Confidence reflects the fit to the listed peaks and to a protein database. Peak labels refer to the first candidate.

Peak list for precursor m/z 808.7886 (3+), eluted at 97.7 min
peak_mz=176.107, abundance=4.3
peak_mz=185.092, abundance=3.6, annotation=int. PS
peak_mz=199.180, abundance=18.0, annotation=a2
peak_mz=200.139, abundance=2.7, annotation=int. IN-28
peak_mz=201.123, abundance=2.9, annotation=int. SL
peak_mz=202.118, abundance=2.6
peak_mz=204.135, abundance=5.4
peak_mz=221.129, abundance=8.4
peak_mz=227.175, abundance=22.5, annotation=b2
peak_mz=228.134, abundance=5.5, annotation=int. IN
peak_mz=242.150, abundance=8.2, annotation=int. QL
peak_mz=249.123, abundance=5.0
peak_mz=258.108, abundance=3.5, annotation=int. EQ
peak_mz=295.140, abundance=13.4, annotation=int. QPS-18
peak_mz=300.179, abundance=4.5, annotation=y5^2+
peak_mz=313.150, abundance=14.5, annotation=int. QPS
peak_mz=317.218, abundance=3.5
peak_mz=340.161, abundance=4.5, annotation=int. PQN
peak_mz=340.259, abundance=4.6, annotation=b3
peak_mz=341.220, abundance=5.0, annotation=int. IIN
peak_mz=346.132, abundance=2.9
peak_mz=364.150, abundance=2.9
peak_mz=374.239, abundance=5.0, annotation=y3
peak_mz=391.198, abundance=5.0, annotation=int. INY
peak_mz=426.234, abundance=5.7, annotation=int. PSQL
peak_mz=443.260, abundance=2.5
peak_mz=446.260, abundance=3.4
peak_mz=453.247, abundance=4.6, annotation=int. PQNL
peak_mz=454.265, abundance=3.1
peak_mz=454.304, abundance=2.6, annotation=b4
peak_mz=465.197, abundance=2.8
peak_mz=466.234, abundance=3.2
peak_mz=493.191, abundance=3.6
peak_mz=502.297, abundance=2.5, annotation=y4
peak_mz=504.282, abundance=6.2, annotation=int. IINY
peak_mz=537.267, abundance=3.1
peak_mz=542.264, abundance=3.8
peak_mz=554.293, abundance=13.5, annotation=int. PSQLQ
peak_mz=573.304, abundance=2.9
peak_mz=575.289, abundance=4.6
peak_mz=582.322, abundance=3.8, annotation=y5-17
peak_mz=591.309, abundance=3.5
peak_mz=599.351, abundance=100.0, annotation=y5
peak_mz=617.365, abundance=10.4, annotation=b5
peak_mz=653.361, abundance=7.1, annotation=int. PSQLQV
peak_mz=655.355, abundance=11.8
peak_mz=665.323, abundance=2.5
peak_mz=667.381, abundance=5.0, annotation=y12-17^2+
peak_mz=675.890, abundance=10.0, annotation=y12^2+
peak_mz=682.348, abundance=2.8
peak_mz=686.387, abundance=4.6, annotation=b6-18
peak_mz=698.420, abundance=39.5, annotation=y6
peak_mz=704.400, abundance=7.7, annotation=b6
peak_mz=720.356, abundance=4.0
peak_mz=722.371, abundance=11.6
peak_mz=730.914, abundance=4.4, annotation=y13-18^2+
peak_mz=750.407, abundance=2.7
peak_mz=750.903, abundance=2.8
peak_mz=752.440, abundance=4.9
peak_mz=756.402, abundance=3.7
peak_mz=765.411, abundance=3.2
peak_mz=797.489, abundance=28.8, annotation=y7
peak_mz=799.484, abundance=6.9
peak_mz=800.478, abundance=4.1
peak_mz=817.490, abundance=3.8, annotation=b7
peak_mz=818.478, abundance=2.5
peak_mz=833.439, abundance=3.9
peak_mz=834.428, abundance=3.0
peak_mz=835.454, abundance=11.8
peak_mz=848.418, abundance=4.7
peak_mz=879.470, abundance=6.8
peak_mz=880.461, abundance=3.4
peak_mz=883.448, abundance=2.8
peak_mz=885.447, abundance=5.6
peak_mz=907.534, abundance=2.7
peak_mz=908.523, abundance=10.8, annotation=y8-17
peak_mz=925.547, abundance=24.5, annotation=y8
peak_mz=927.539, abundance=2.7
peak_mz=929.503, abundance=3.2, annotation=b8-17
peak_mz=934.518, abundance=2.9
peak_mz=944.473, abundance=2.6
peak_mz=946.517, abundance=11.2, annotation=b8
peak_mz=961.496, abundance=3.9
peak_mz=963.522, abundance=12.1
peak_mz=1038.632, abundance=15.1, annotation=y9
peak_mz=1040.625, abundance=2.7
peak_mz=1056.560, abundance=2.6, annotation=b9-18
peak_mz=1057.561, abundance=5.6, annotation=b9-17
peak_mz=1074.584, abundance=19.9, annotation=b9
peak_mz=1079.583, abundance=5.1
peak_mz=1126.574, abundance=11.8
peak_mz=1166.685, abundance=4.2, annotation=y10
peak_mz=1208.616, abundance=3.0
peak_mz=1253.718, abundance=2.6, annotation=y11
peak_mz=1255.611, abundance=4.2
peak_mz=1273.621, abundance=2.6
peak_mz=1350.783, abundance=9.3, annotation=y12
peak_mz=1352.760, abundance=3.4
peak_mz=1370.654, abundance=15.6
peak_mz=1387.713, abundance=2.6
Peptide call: IIINYSLEQPSQLQVVPQNLK (prob. 0.99)
Mods: none
Formula: C110H182N28O33
Theoretical neutral mass: 2423.3424 Da
Cleavages seen: 17 of 20
From protein: Zinc finger E-box-binding homeobox 1 (ZEB1, P37275)
Location: 473-493
Species: Homo sapiens
Measured neutral mass: 2423.344 Da
Order not shown by the fragments: N19-K21

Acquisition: The sample material stems from Homo sapiens. Sample conditions: strain: U2OS; treatment: hydroxyurea; time: 2 h; extract: His10-SUMO-2 conjugate purification (denaturing). The protein sample was treated with trypsin for digestion. Acquired with HCD fragmentation.